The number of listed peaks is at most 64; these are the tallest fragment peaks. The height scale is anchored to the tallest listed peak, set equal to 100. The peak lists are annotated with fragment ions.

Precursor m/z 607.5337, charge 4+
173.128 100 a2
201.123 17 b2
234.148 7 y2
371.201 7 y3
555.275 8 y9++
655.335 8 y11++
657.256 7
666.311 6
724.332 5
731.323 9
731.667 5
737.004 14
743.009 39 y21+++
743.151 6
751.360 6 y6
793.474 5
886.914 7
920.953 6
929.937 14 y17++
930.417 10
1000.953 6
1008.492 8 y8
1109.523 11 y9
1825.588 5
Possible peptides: {"SLGSSHSNSSSSSLTEKDQHHSK": "90%"}
Molecular formula: C96H155N33O41 | Theoretical neutral mass: 2426.1058 Da | Mass error: -0.1 ppm | Share of listed intensity explained: 71% | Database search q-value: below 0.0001 | Source protein: Protein FAM76B (Fam76b, Q80XP8) | Protein positions: 148-170 | Organism: Mus musculus | Neutral mass: 2426.106 Da

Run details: In terms of species, the sample is from Mus musculus. Cleaved with trypsin. Instrument: Orbitrap Exploris 480, HCD.